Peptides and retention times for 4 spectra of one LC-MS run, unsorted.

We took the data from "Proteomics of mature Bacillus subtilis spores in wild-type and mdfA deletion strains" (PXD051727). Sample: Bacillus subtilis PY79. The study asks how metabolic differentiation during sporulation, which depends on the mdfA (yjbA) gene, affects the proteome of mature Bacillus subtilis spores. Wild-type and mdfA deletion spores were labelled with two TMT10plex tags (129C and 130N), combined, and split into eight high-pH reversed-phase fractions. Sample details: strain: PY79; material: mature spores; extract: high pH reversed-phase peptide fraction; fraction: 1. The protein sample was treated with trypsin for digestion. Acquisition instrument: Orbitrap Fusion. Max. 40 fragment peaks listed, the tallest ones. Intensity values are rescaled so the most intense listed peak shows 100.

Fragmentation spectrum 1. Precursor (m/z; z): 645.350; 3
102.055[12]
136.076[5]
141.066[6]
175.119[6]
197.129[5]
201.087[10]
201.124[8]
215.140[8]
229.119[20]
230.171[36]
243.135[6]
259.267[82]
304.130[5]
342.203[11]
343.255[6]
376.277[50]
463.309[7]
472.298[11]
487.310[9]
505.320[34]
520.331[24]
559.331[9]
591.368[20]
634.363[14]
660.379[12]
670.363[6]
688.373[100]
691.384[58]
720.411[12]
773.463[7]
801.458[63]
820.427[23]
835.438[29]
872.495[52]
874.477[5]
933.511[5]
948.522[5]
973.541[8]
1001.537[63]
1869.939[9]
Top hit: [+229.1629]-IESEIAELEGEEK[+229.1629] (very strong, 99%)
Explained peaks: {"E immonium": 102.055, "internal AE": 201.087, "internal EI-CO": 215.140, "cleaved tag": 230.171, "internal EI": 243.135, "b1": 343.255, "y1": 376.277, "b2": 472.298, "y2-H2O": 487.310, "y2": 505.320, "b3": 559.331, "y3": 634.363, "a4": 660.379, "b4-H2O": 670.363, "b4": 688.373, "y4": 691.384, "a5": 773.463, "b5": 801.458, "y5": 820.427, "b6": 872.495, "y6": 933.511, "a7": 973.541, "b7": 1001.537}
RT (min): 77.5

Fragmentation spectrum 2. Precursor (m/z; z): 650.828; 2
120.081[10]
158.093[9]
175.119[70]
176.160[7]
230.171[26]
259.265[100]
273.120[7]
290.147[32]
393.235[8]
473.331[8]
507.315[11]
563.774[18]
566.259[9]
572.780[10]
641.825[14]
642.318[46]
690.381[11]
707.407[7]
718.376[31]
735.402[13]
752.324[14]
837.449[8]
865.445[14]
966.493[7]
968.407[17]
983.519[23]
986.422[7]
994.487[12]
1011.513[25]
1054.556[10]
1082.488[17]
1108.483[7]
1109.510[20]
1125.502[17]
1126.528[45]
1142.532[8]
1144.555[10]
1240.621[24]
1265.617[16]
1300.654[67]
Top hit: [+229.1629]-YRGEFEDR (very strong, 99%)
Explained peaks: {"F immonium": 120.081, "y1-NH3": 158.093, "y1": 175.119, "cleaved tag": 230.171, "y2-NH3": 273.120, "y2": 290.147, "b1": 393.235, "b7++": 563.774, "y4": 566.259, "prec-H2O++": 641.825, "prec-NH3++": 642.318, "a4": 707.407, "b4-NH3": 718.376, "b4": 735.402, "y6": 752.324, "b5-NH3": 865.445, "a6": 983.519, "b6-NH3": 994.487, "b6": 1011.513, "b7-NH3": 1109.510, "prec": 1300.654}
RT (min): 21.3

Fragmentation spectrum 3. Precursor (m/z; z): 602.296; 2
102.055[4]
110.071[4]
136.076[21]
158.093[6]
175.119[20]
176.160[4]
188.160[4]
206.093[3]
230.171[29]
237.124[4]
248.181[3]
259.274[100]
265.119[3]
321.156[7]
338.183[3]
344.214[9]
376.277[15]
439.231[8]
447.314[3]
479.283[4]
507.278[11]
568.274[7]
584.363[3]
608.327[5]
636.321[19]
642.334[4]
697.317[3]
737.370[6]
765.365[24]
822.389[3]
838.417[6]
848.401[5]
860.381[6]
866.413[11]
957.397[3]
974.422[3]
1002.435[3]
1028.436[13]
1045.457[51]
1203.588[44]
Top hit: [+229.1629]-NYEETYR (very strong, 99%)
Explained peaks: {"E immonium": 102.055, "Y immonium": 136.076, "y1-NH3": 158.093, "y1": 175.119, "cleaved tag": 230.171, "y2-NH3": 321.156, "y2": 338.183, "b1": 344.214, "y3": 439.231, "a2": 479.283, "b2": 507.278, "y4": 568.274, "a3": 608.327, "b3": 636.321, "y5": 697.317, "a4": 737.370, "b4": 765.365, "a5": 838.417, "b5-H2O": 848.401, "y6": 860.381, "b5": 866.413, "prec": 1203.588}
RT (min): 21.0

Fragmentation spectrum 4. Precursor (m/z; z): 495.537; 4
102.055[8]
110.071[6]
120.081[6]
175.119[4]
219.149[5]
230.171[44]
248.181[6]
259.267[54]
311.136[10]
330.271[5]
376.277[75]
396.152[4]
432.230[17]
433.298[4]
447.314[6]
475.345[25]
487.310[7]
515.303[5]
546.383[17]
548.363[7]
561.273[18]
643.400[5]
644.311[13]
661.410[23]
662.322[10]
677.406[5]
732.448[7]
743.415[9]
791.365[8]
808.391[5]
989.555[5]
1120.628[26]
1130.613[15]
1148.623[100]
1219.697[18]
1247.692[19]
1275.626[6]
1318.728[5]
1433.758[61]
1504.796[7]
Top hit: [+229.1629]-SDETEK[+229.1629]VADAVK[+229.1629] (very strong, 99%)
Explained peaks: {"E immonium": 102.055, "cleaved tag": 230.171, "y1": 376.277, "b2": 432.230, "y2": 475.345, "internal EK[+229.1629]": 487.310, "y3": 546.383, "b3": 561.273, "y4-H2O": 643.400, "b4-H2O": 644.311, "y4": 661.410, "b4": 662.322, "y5": 732.448, "b5": 791.365, "a6": 1120.628, "b6-H2O": 1130.613, "b6": 1148.623, "a7": 1219.697, "b7": 1247.692, "b8": 1318.728, "b9": 1433.758, "b10": 1504.796}
RT (min): 44.1